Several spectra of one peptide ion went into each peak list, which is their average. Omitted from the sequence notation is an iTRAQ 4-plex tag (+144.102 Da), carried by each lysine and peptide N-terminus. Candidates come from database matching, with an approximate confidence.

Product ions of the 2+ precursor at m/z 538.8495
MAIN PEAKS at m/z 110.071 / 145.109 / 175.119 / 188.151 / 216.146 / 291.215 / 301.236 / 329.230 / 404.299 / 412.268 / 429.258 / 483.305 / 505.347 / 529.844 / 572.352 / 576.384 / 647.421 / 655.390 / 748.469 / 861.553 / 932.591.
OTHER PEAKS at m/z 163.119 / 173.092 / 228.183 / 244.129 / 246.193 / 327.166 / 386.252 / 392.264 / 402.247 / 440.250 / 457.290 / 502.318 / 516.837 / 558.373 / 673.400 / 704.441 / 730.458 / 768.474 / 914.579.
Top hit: AITAATLK
Estimated confidence: 99%
Other possibilities: none found
PTMs: only the fixed ones
Monoisotopic mass: 1075.6845 Da
Matched intensity: 81%
Bond coverage: 7 of 7
Order not shown by the fragments: none
Ions assigned: 145.109 cleaved tag | 173.092 int. TA | 188.151 a1 | 216.146 b1 | 244.129 int. TAA | 291.215 y1 | 301.236 a2 | 329.230 b2 | 404.299 y2 | 412.268 b3-H2O | 483.305 b4-H2O | 505.347 y3 | 529.844 prec-H2O++ | 558.373 y4-H2O | 572.352 b5 | 576.384 y4 | 647.421 y5 | 655.390 b6-H2O | 673.400 b6 | 730.458 y6-H2O | 748.469 y6 | 768.474 b7-H2O | 861.553 y7

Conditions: Organism(s): Plasmodium falciparum. How were the ions fragmented? By HCD.